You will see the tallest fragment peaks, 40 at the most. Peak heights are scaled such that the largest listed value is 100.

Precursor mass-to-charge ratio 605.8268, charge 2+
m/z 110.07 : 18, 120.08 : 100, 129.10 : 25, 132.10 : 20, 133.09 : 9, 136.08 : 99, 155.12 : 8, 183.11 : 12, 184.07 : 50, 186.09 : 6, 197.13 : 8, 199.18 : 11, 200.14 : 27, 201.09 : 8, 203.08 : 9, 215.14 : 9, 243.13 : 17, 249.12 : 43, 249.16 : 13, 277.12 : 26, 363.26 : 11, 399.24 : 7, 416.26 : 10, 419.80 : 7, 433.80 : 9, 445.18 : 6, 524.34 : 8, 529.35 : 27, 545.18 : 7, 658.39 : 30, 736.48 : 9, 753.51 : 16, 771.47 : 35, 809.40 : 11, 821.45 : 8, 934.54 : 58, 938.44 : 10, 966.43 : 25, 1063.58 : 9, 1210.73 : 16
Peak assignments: y1 +L at 132.10, y3 +RQ at 416.26, y4 +I at 529.35, y5 +E at 658.39, y6 +L at 771.47, y7 +Y at 934.54, y8 +E at 1063.58, b2 +FE at 277.12, y2-NH3 at 243.13, y3-NH3 at 399.24, a2 at 249.12, imm(F) at 120.08, imm(Y) at 136.08
Shortlist: {"FEYLEIRQL": "99%"}
Molecular formula: C57H87N13O16
Calculated mass: 1209.6394 Da
Error: -0.3 ppm
Matched intensity: 58%
Bond coverage: 7 of 8
Source protein: Myeloid differentiation primary response protein MyD88 (MYD88, Q99836)
Location: 56-64
Protein's organism: Homo sapiens
Measured neutral mass: 1209.639 Da

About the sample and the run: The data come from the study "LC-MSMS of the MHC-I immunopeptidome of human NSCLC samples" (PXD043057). This sample is of Homo sapiens origin. The sample: material: lung tumor tissue; clinical group: non-small cell lung carcinoma; extract: MHC class I immunoprecipitation (W6/32), eluted peptides. Data were acquired on peptides that had not been treated with a protease. The spectra were recorded on orbitrap.